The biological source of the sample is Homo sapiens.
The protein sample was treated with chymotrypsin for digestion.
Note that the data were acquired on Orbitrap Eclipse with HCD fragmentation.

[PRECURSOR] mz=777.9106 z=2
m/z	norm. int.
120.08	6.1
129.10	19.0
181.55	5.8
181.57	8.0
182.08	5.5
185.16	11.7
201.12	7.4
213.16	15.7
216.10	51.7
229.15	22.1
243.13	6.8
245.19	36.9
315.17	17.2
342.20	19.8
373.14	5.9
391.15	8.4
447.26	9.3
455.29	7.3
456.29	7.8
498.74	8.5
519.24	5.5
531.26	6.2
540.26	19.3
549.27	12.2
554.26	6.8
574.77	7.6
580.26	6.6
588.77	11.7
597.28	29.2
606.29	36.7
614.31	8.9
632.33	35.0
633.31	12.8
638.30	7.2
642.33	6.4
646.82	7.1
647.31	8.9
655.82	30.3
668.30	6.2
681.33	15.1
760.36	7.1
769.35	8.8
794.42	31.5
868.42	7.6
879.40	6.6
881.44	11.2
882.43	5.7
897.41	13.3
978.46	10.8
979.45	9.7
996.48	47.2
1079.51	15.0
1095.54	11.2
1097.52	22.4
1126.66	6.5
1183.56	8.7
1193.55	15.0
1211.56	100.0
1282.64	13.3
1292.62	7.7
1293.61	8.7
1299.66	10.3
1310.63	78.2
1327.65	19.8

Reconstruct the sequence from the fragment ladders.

The neutral mass of the precursor (m/z 777.9106, 2+) is 1553.807 Da.

Here is the b series, read from the N-terminus and starting from a proton (1.007):
b2 216.10: +215.09 = tentatively N + T, or Q + S, order unknown
b3 315.17: +99.07 = V
b(n) 681.33: +366.16 = an unassigned stretch
b(n) 794.42: +113.09 = L/I
b(n) 881.44: +87.02 = S
b(n) 996.48: +115.04 = D
b(n) 1097.52: +101.04 = T
b(n) 1211.56: +114.04 = N
b(n) 1310.63: +99.07 = V
(MH+ - H2O) less the final b ion: 226.17 = a gap consistent with L/I + L/I

These steps get as far as <gap 215.09>V<gap 366.16>LSDTNV<gap 226.17>, leaving the gaps open. Mass does not tell L from I, so L stands for either.

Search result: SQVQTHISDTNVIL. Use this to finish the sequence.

SQ weighs 215.091, for the gap of 215.09.
QTH weighs 366.165, for the gap of 366.16.
IL weighs 226.168, for the gap of 226.17.
The peptide's calculated mass is 1553.805 Da.

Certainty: very strong
Fragment ions: 245.19: y2+ | 216.10: b2+ | 315.17: b3+ | 681.33: b6+ | 794.42: b7+ | 881.44: b8+ | 996.48: b9+ | 498.74: b9++ | 1097.52: b10+ | 549.27: b10++ | 1211.56: b11+ | 606.29: b11++ | 1310.63: b12+ | 655.82: b12++ | 978.46: b9-H2O+ | 979.45: b9-NH3+ | 1079.51: b10-H2O+ | 540.26: b10-H2O++ | 1193.55: b11-H2O+ | 597.28: b11-H2O++ | 1292.62: b12-H2O+ | 1293.61: b12-NH3+ | 646.82: b12-H2O++ | 647.31: b12-NH3++ | 1183.56: a11+ | 1282.64: a12+ | 185.16: internal-VI-CO | 201.12: internal-IS | 213.16: internal-VI